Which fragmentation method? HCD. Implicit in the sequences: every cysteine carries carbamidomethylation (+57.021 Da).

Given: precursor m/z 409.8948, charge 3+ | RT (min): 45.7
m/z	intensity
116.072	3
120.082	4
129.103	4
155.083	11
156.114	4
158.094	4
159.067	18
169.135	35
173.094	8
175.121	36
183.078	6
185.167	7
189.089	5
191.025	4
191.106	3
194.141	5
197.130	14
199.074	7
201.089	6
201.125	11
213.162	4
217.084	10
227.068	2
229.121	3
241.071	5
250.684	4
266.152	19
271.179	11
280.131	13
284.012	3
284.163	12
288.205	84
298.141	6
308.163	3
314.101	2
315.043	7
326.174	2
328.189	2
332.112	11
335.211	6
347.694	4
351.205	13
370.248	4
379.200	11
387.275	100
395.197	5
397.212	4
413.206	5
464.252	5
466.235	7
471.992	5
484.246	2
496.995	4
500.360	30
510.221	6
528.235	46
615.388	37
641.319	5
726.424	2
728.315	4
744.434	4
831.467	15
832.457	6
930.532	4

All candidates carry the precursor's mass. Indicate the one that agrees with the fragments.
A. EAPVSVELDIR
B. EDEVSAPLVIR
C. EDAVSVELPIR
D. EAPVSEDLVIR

EAPVSEDLVIR, choice D. Per candidate, the matched b and y ions number 9 for A, 7 for B, 2 for C and 15 for D.

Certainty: 0.99
Identified fragments: y1 (175.121), y2 (288.205), y3 (387.275), y3^2 (194.141), y4 (500.360), y4^2 (250.684), y5 (615.388), y6 (744.434), y7 (831.467), y8 (930.532), b2 (201.089), b3 (298.141), b4 (397.212), b5 (484.246), b7 (728.315), y1-NH3 (158.094), y2-NH3 (271.179), y3-NH3 (370.248), y6-H2O (726.424), b2-H2O (183.078), b3-H2O (280.131), b4-H2O (379.200), b5-H2O (466.235), a2 (173.094), internal-PV-CO (169.135), internal-LV-CO (185.167), internal-SE-CO (189.089), internal-PV (197.130), internal-SE-H2O (199.074), internal-DL-CO (201.125), internal-LV (213.162), internal-SE (217.084), internal-DL (229.121), internal-PVS-H2O (266.152), internal-PVS (284.163), internal-SED-H2O (314.101), internal-DLV (328.189), internal-SED (332.112), internal-PVSE (413.206), internal-PVSED (528.235), internal-PVSEDL (641.319)